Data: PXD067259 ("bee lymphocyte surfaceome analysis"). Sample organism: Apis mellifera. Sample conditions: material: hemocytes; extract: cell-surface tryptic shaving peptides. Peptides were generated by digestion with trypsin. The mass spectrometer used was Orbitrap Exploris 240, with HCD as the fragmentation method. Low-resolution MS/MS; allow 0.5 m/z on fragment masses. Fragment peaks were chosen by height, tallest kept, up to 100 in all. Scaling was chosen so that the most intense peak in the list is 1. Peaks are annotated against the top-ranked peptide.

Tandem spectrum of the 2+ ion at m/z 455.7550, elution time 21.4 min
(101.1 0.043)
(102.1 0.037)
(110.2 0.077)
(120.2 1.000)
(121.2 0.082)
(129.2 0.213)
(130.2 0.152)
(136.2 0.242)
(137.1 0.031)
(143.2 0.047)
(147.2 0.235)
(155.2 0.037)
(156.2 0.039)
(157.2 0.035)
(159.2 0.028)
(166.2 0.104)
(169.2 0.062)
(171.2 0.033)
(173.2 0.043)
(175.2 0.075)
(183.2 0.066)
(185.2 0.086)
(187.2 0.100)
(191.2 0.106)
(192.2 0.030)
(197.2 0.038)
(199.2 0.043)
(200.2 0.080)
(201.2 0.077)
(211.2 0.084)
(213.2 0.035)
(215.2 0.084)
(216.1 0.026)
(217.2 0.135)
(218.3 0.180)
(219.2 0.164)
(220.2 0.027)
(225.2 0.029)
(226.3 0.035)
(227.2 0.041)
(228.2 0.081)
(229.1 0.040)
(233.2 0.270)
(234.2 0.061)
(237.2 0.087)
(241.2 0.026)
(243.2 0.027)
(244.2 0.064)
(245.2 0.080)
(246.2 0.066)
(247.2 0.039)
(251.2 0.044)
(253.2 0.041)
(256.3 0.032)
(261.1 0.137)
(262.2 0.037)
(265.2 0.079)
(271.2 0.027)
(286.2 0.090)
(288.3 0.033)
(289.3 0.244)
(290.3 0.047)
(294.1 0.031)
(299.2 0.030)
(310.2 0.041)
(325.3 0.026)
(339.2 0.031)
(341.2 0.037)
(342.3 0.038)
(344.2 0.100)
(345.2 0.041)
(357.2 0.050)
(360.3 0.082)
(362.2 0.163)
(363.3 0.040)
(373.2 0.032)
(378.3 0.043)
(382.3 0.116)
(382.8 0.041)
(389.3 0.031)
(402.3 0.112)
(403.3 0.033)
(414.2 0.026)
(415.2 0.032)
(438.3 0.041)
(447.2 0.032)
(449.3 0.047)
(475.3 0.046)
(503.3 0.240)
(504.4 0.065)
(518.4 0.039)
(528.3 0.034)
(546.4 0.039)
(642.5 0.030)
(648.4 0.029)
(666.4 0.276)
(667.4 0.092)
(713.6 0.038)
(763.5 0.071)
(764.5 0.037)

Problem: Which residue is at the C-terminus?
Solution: Lysine (K).

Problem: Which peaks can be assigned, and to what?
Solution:
147.2: y1 +K
218.3: y2 +A
289.3: y3 +A
402.3: y4 +I
503.3: y5 +T
666.4: y6 +Y
763.5: y7 +P
382.3: y7(2+)
245.2: b2 +FP
129.2: y1-18
200.2: y2-18
271.2: y3-18
648.4: y6-18
227.2: b2-18
217.2: a2
136.2: imm. Y
403.3: y4+i
504.4: y5+i
667.4: y6+i

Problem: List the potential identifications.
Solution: FPYTIAAK - 99%

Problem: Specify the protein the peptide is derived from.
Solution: Uncharacterized protein LOC726118 (726118, A0A7M7FYW9), residues 8 to 15.

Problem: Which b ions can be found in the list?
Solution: b2.